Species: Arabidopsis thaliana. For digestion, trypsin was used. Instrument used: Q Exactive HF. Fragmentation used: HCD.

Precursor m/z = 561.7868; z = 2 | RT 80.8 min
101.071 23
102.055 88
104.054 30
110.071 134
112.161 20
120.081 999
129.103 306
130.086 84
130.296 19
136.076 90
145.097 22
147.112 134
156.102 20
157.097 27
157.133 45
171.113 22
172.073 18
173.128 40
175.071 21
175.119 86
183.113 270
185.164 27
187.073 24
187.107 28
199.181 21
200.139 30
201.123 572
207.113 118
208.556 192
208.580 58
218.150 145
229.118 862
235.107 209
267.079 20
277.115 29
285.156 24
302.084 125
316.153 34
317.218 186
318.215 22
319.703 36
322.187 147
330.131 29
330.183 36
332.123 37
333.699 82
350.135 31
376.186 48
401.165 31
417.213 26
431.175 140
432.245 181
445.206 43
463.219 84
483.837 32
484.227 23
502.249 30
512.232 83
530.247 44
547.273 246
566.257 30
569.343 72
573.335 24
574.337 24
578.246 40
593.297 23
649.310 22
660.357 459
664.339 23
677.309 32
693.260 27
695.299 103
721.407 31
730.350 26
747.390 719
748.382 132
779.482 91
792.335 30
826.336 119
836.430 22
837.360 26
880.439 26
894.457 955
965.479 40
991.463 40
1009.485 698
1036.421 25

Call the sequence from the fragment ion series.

The precursor appears at m/z 561.7868 with charge 2+; its neutral mass is 1121.559 Da.

Start at 19.018 (water plus a proton) and follow the y series from the C-terminus:
y1 147.112: +128.094 = K
y2 218.150: +71.038 = A
y3 317.218: +99.068 = V
y4 432.245: +115.027 = D
y5 547.273: +115.028 = D
y6 660.357: +113.084 = L/I
y7 747.390: +87.033 = S
y8 894.457: +147.067 = F
y9 1009.485: +115.028 = D
How far from the last y ion to MH+? 113.08 = L/I

b series, read from the N-terminus, beginning at a proton (1.007):
b2 229.118: +228.111 = tentatively D + L/I, or E + V, or M + P, order unknown
b3 376.186: +147.068 = F
b4 463.219: +87.033 = S

We match the spectrum to IDFSLDDVAK, calculated mass 1121.560 Da. The mass differences alone cannot distinguish L from I.

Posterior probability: 0.99
Fragment annotation: imm. F = 120.08; y1-H2O = 129.10; y1-NH3 = 130.09; y1 = 147.11; int. VA = 171.11; y2-H2O = 200.14; a2 = 201.12; int. FS-CO = 207.11; y2 = 218.15; b2 = 229.12; int. FS = 235.11; int. SLD = 316.15; y3 = 317.22; int. DDV = 330.13; int. DFS-H2O = 332.12; int. DFS = 350.14; b3 = 376.19; int. DDVA = 401.17; int. SLDD = 431.18; y4 = 432.25; b4-H2O = 445.21; b4 = 463.22; y5-NH3 = 530.25; y5 = 547.27; y6 = 660.36; y7 = 747.39; y8 = 894.46; y9 = 1009.49